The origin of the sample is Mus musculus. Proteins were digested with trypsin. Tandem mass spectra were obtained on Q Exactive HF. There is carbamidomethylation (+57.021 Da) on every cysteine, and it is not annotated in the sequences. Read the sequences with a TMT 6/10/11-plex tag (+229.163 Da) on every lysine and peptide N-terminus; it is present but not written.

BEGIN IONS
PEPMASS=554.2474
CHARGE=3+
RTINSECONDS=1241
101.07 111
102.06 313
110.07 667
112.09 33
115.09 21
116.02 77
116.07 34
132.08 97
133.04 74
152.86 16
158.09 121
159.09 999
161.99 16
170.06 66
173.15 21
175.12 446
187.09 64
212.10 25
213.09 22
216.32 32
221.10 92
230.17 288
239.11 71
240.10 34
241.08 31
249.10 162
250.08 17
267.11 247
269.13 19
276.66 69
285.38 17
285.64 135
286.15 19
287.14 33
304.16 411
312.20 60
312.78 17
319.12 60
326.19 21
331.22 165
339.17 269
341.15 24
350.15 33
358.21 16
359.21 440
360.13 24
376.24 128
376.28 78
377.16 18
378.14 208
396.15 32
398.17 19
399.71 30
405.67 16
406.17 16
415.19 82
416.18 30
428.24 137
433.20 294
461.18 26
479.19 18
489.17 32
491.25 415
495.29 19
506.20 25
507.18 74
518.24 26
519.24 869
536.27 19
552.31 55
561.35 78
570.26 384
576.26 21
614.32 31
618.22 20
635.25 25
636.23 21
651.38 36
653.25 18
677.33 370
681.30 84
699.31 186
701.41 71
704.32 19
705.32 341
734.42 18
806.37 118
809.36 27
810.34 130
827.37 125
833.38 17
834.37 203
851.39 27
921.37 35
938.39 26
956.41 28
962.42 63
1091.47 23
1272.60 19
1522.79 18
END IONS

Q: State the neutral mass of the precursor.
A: 1659.720 Da. Working: subtract the proton mass 1.00728 from the m/z, then multiply by 3.

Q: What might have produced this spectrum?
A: ECWEQEHEER
Assignment confidence: 99%

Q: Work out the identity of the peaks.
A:
* 101.07 = immonium Q
* 102.06 = immonium E
* 110.07 = immonium H
* 112.09 = immonium R-NH3
* 133.04 = immonium C(cam)
* 158.09 = y1-NH3
* 159.09 = immonium W
* 175.12 = y1
* 230.17 = whole tag
* 239.11 = internal EH-CO
* 249.10 = internal EH-H2O
* 267.11 = internal EH
* 285.64 = y4++
* 286.15 = y2-H2O
* 287.14 = y2-NH3
* 304.16 = y2
* 331.22 = a1
* 341.15 = y5-H2O++
* 359.21 = b1
* 378.14 = internal EHE-H2O
* 396.15 = internal EHE
* 405.67 = y6-NH3++
* 406.17 = y6-NH3++ 13C
* 415.19 = y3-H2O
* 416.18 = y3-NH3
* 433.20 = y3
* 491.25 = a2
* 519.24 = b2
* 570.26 = y4
* 677.33 = a3
* 681.30 = y5-H2O
* 699.31 = y5
* 705.32 = b3
* 806.37 = a4
* 809.36 = y6-H2O
* 810.34 = y6-NH3
* 827.37 = y6
* 834.37 = b4
* 938.39 = y7-H2O
* 956.41 = y7
* 962.42 = b5
* 1091.47 = b6

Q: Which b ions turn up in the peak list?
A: b1, b2, b3, b4, b5 and b6.